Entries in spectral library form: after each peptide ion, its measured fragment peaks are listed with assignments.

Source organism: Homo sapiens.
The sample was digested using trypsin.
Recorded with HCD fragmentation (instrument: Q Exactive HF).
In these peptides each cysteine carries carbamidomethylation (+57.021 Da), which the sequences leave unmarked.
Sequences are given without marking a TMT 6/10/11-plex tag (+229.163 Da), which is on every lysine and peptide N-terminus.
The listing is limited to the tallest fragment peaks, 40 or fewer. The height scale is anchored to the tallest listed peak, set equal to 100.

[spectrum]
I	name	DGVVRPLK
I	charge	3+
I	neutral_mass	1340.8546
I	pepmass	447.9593
1033.625 [22.5]; 1031.631 [9.3]; 1027.608 [12.4]; 1025.611 [9.6]; 843.554 [18.7];
842.555 [8.8]; 840.546 [10.9]; 739.430 [18.3] (b5-NH3+); 725.488 [15.4] (y4-NH3+); 640.414 [7.6];
617.382 [19.8]; 600.356 [24.1] (b4+); 594.376 [45.3]; 592.872 [26.6]; 592.372 [16.3];
586.413 [81.4] (y3+); 585.364 [8.5]; 572.361 [8.0] (a4+); 556.854 [10.8]; 501.287 [100.0] (b3+);
499.340 [44.5] (y7++); 492.806 [28.0]; 489.360 [32.2] (y2+); 473.292 [46.9] (a3+); 469.803 [7.6];
432.294 [7.4]; 412.267 [8.4] (int GVVR); 402.219 [41.6] (b2+); 378.732 [17.5] (b5++); 376.276 [68.2] (y1+);
345.197 [24.3] (b1+); 273.212 [9.6]; 248.181 [8.9]; 239.150 [16.3]; 230.170 [75.9] (whole tag);
186.153 [8.6]; 183.149 [11.1]; 115.087 [17.3]; 112.087 [19.5] (R-NH3 immonium); 110.072 [8.2]
Probability: 99%

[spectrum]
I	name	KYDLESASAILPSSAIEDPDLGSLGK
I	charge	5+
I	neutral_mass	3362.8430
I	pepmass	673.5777
1015.599 [12.6] (y8+); 973.499 [17.2]; 932.566 [15.0]; 833.495 [12.2]; 769.502 [36.1];
768.937 [34.3] (b10++); 762.457 [11.6]; 712.396 [70.0] (b9++); 703.390 [59.7] (b9-H2O++); 698.402 [19.5];
690.435 [25.9] (y5+); 676.877 [59.4] (b8++); 667.872 [49.1] (b8-H2O++); 656.419 [25.1]; 647.430 [10.0];
633.412 [11.8] (y4+); 633.361 [26.9] (b7++); 597.843 [22.1] (b6++); 554.328 [18.9] (b5++); 546.382 [16.5] (y3+);
543.334 [16.1]; 534.346 [16.7]; 489.360 [12.1]; 463.308 [15.4]; 433.297 [100.0] (y2+);
433.263 [22.6] (b3++); 376.276 [51.6] (y1+); 343.161 [13.7] (int PSSA); 310.140 [11.2]; 276.102 [16.8];
270.181 [10.2]; 254.114 [10.6]; 241.118 [12.4]; 230.177 [11.5]; 230.170 [50.5] (whole tag);
213.087 [26.6] (int DP); 159.092 [18.7]; 136.076 [51.5] (Y immonium); 120.081 [30.2]; 110.072 [10.8]
Probability: 99%

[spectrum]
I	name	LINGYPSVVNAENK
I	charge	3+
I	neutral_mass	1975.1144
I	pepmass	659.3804
974.551 [12.8] (b7+); 956.540 [19.5] (b7-H2O+); 903.510 [7.6] (y6+); 804.441 [16.6] (y5+); 790.466 [60.2] (b5+);
787.415 [6.4] (y5-NH3+); 762.471 [43.9] (a5+); 690.398 [14.6] (y4+); 642.364 [6.6]; 627.403 [75.6] (b4+);
619.362 [21.3] (y3+); 616.388 [16.9]; 601.351 [6.4] (y3-H2O+); 581.368 [6.3]; 570.382 [19.8] (b3+);
490.319 [33.5] (y2+); 468.283 [8.5]; 456.338 [21.7] (b2+); 376.276 [34.5] (y1+); 343.254 [24.6] (b1+);
315.259 [10.7] (a1+); 284.161 [8.5] (int PSV); 266.150 [11.9] (int PSV-H2O); 248.187 [19.5]; 248.180 [34.7];
230.176 [22.2]; 230.170 [100.0] (whole tag); 214.118 [7.1] (int VN); 208.303 [7.6]; 185.127 [11.6];
185.092 [13.7] (int PS); 175.119 [6.3]; 173.150 [6.2]; 167.082 [25.7] (int PS-H2O); 159.092 [9.1];
158.092 [6.1]; 157.097 [10.8] (int PS-CO); 136.076 [60.5] (Y immonium); 120.081 [22.2]; 110.072 [21.9]
Probability: 99%

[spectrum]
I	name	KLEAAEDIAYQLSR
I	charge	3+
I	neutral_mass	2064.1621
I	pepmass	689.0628
1478.749 [7.5] (y13+); 1365.665 [5.2] (y12+); 1236.623 [9.4] (y11+); 1215.701 [6.9] (b7+); 1165.586 [8.0] (y10+);
1094.548 [5.8] (y9+); 1058.574 [5.6]; 965.506 [9.6] (y8+); 954.527 [9.0]; 850.478 [31.8] (y7+);
737.394 [16.7] (y6+); 700.414 [18.5] (b9++); 666.357 [10.2] (y5+); 664.895 [19.8] (b8++); 608.353 [100.0] (b7++);
587.428 [5.8] (b1+); 572.360 [5.1]; 550.840 [9.9] (b6++); 503.294 [5.7] (y4+); 486.318 [10.2] (b5++);
472.321 [8.8]; 450.800 [15.6] (b4++); 436.802 [7.1]; 433.309 [5.8]; 415.281 [38.7] (b3++);
401.284 [18.4]; 350.760 [7.0] (b2++); 336.762 [10.6]; 294.218 [12.7] (b1++); 292.129 [8.9] (int YQ);
280.220 [11.9]; 262.151 [5.6] (y2+); 245.125 [7.9] (y2-NH3+); 230.170 [32.7] (whole tag); 201.124 [5.2] (int LS);
175.119 [23.9] (y1+); 158.093 [7.2] (y1-NH3+); 156.077 [4.9]; 136.076 [28.5] (Y immonium); 110.072 [9.4]
Probability: 99%

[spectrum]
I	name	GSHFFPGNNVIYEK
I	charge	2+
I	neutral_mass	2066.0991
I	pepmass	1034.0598
1263.702 [21.2] (y9+ M+1); 1262.695 [14.3] (y9+); 1187.579 [8.2] (b9+); 1017.584 [7.0]; 880.536 [7.7] (y5+);
805.418 [31.7] (b5+); 781.465 [23.1] (y4+); 777.424 [28.6] (a5+); 668.382 [34.5] (y3+); 658.351 [67.5] (b4+);
630.356 [59.6] (a4+); 595.320 [8.1] (int PGNNVI); 594.794 [6.7] (b9++ M+1); 594.294 [6.4] (b9++); 531.277 [9.0];
511.283 [100.0] (b3+); 505.318 [20.4] (y2+); 493.272 [8.8] (b3-H2O+); 483.287 [43.7] (a3+); 482.236 [9.0] (int PGNNV);
454.241 [11.2]; 383.167 [18.3] (int PGNN); 376.276 [50.5] (y1+); 374.223 [44.5] (b2+); 366.141 [12.3];
346.228 [15.5] (a2+); 304.367 [9.0]; 298.211 [8.8]; 287.192 [14.1] (b1+); 285.135 [6.9] (int HF);
269.125 [8.0] (int PGN); 248.181 [23.2]; 230.176 [9.4]; 230.170 [95.8] (whole tag); 225.098 [9.2] (int SH);
188.160 [12.5]; 186.153 [6.7]; 168.065 [12.8]; 138.055 [36.7]; 110.072 [19.2] (H immonium)
Probability: 99%

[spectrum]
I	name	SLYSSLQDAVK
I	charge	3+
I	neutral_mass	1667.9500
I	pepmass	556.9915
880.496 [6.0] (b6+); 862.488 [4.7] (b6-H2O+); 852.502 [4.8] (a6+); 772.439 [6.5] (y5-NH3+); 767.413 [44.8] (b5+);
749.403 [48.3] (b5-H2O+); 739.418 [19.5] (a5+); 731.392 [10.7]; 680.381 [34.8] (b4+); 662.370 [26.3] (b4-H2O+);
661.408 [26.6] (y4+); 652.386 [6.5] (a4+); 593.350 [38.0] (b3+); 590.356 [4.8]; 565.355 [11.4] (a3+);
546.381 [32.6] (y3+); 489.360 [4.1]; 475.344 [51.2] (y2+); 430.286 [66.7] (b2+); 412.276 [5.4] (b2-H2O+);
402.291 [13.1] (a2+); 384.296 [5.1]; 377.246 [4.2]; 376.276 [100.0] (y1+); 358.228 [4.6];
317.202 [27.7] (b1+); 248.181 [8.1]; 244.093 [10.8] (int QD); 230.176 [14.5]; 230.170 [47.0] (whole tag);
227.066 [11.1]; 226.082 [7.8]; 208.233 [5.5]; 198.087 [4.1]; 181.061 [5.5];
173.129 [9.0]; 159.092 [4.4]; 136.076 [41.4] (Y immonium); 120.081 [16.4]; 110.072 [9.1]
Probability: 99%